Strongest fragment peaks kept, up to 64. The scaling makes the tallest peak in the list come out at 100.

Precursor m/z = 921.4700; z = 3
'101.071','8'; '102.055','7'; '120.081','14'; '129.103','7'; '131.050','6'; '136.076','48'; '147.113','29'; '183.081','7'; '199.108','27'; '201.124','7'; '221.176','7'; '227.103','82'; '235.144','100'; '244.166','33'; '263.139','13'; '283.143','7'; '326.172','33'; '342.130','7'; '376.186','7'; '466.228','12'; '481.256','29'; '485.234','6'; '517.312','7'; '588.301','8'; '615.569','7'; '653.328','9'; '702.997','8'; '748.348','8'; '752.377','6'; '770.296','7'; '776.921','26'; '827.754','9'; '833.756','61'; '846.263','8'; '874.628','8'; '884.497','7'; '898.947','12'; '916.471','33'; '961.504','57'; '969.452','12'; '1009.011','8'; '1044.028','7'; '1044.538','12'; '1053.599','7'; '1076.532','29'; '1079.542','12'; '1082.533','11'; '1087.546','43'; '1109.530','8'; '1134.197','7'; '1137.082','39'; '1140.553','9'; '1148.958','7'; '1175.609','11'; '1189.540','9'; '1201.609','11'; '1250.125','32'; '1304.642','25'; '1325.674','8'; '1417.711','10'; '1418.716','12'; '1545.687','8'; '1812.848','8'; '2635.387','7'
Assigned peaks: y(1) +K = 147.113 | y(8) = 961.504 | y(8)++ = 481.256 | y(9) +D = 1076.532 | y(10) +V = 1175.609 | y(11) +E = 1304.642 | y(12) +I = 1417.711 | y(18)++ = 1044.028 | y(19)++ +S = 1087.546 | y(20)++ +V = 1137.082 | y(21)++ +E = 1201.609 | y(22)++ +P = 1250.125 | y(22)+++ = 833.756 | b(2) +YV = 263.139 | b(5) +PEV = 588.301 | y(1)-H2O = 129.103 | a(2) = 235.144 | internal PE-CO = 199.108 | internal PE = 227.103 | internal VPE = 326.172 | immonium Q = 101.071 | immonium E = 102.055 | immonium Y = 136.076 | y(18)++ M+1 = 1044.538 | y(12) M+1 = 1418.716
Likeliest peptide: YVPEVSALDQEIIEVDPDTKEMLK via the M+1 peak
Estimated confidence: 0.90
Formula: C122H197N27O43S
Calculated monoisotopic mass: 2760.3779 Da
Share of listed intensity explained: 65%
Bond coverage: 11 of 23
Species: Homo sapiens

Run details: Sample origin: Homo sapiens. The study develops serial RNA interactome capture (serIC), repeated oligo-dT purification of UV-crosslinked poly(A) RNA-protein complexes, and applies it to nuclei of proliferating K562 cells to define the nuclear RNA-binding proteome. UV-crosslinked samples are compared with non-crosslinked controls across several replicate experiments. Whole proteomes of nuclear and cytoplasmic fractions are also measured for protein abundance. The sample: strain: K562; material: cytoplasmic fraction; extract: total protein; method: nanoLC-MS/MS Q Exactive Plus, data-dependent. The technique used to fragment the peptides was HCD.